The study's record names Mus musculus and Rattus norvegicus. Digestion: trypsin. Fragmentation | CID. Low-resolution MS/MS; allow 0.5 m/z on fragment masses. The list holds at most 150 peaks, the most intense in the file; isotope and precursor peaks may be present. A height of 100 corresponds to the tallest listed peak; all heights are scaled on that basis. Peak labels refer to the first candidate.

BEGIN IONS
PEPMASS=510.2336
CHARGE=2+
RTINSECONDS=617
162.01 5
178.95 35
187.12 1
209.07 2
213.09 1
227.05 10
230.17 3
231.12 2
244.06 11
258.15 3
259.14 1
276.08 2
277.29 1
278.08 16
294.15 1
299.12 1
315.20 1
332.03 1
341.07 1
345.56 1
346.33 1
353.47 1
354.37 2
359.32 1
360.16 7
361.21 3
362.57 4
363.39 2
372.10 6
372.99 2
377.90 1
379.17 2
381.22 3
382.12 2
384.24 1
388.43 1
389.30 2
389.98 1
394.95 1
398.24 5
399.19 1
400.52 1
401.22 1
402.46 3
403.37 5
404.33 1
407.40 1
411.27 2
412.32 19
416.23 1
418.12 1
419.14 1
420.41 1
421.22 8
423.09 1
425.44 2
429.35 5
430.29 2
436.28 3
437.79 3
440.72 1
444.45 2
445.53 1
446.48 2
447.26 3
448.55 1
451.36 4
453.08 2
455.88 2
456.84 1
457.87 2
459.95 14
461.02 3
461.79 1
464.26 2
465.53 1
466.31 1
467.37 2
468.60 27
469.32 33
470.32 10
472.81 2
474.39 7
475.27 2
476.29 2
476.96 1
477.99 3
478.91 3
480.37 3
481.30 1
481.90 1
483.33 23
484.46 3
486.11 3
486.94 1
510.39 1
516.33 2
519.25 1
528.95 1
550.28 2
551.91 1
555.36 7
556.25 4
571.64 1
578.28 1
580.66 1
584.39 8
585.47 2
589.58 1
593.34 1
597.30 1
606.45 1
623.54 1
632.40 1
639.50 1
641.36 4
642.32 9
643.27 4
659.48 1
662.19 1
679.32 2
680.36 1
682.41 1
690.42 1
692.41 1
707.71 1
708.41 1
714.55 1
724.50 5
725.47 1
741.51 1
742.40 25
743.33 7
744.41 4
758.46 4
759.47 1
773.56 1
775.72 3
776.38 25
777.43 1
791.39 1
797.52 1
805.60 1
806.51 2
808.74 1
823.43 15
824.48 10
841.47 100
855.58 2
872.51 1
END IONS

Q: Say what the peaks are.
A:
  178.95 y1
  227.05 b2-17
  244.06 b2
  278.08 y2
  379.17 y3
  421.22 b8^2+
  436.28 y4
  550.28 y5
  584.39 b5
  585.47 b5 M+1
  641.36 b6
  679.32 y6
  680.36 y6 M+1
  724.50 b7-18
  725.47 b7-18 M+1
  742.40 b7
  743.33 b7 M+1
  776.38 y7
  777.43 y7 M+1
  823.43 b8-18
  841.47 b8

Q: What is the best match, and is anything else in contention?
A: SRPENGTVC[Carbamidomethyl]
Assignment confidence: 0.99

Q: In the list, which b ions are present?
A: b2, b5, b6, b7 and b8.